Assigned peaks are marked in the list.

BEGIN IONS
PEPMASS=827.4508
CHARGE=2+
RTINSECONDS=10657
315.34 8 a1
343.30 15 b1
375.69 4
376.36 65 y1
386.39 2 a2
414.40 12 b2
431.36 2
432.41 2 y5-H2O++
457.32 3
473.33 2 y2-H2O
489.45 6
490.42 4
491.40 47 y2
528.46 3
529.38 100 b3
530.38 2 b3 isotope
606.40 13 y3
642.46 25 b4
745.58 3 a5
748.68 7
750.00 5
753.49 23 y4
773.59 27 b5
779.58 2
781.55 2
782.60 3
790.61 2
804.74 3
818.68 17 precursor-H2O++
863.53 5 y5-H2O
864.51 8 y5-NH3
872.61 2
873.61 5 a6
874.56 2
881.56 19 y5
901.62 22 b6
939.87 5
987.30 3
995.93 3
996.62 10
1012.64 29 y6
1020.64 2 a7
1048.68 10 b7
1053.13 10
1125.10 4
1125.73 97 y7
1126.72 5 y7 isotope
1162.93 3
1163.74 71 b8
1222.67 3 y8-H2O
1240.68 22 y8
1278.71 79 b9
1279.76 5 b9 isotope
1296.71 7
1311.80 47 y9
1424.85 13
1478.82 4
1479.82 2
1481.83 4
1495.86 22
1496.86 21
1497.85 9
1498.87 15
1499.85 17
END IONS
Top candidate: [TMT6plex]-IADLMQFDDK[TMT6plex]
Est. probability: 99%
Elemental formula: C68[13C]8H122N14[15N]2O22S
Precursor mass error: +1.3 ppm
Explained intensity: 80%
Bond coverage: 9 of 9
Protein match: Rho GTPase-activating protein 19 (ARHGAP19, Q14CB8)
Observed mass: 1652.887 Da
Stretches of unproven order: none

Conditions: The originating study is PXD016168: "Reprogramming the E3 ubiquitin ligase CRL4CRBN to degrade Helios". Source species: Homo sapiens. Experimental condition: run type: fraction series; strain: Jurkat; material: cells; health: T-cell acute lymphoblastic leukemia cell line; time: 4 hours; tmt channels: vehicle (DMSO) x3, ALV1 1 µM, ALV2 1 µM; fraction: 13. Digested with trypsin. Instrument used: Orbitrap Fusion Lumos. Fragmentation used: CID. Expect fragment mass errors of up to 0.5 m/z.